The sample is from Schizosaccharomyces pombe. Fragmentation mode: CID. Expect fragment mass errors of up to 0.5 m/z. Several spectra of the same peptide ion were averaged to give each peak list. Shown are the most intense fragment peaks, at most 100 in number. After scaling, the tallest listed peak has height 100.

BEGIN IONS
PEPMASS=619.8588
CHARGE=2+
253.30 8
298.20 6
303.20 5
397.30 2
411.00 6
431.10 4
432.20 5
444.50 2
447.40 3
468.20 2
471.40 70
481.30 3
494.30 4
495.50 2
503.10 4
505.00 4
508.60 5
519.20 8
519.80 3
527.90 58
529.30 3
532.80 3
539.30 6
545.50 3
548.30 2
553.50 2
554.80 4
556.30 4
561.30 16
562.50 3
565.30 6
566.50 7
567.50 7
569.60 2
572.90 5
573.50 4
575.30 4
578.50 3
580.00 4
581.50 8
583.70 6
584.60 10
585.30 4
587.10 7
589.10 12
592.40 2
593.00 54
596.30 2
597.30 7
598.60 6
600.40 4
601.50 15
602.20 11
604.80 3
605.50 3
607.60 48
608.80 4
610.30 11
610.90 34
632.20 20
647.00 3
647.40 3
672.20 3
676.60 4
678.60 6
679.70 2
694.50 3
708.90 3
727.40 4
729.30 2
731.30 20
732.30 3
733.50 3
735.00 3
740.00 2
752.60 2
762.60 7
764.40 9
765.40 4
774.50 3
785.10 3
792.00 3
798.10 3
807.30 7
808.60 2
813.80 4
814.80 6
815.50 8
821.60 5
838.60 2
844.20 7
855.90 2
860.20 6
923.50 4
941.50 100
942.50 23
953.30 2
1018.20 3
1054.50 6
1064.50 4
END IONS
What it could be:
#1 LALPIVAEEQR (prob. 0.99)
Theoretical neutral mass: 1237.7030 Da
Bond coverage: 8 of 10
Protein: Putative ATP-dependent RNA helicase PB1A10.06c (SPAPB1A10.06c, Q9HDY4)
Protein's organism: Schizosaccharomyces pombe
Residues the ladder does not order: L1-A2, P4-I5
Identified fragments: 303.20 = y2 +QR, 432.20 = y3 +E, 561.30 = y4 +E, 632.20 = y5 +A, 731.30 = y6 +V, 941.50 = y8 +PI, 471.40 = y8++, 1054.50 = y9 +L, 527.90 = y9++, 298.20 = b3 +LAL, 607.60 = b6 +PIV, 807.30 = b8 +AE, 1064.50 = b10 +EQ, 923.50 = y8-H2O, 610.90 = precursor-H2O++, 732.30 = y6 iso1, 942.50 = y8 iso1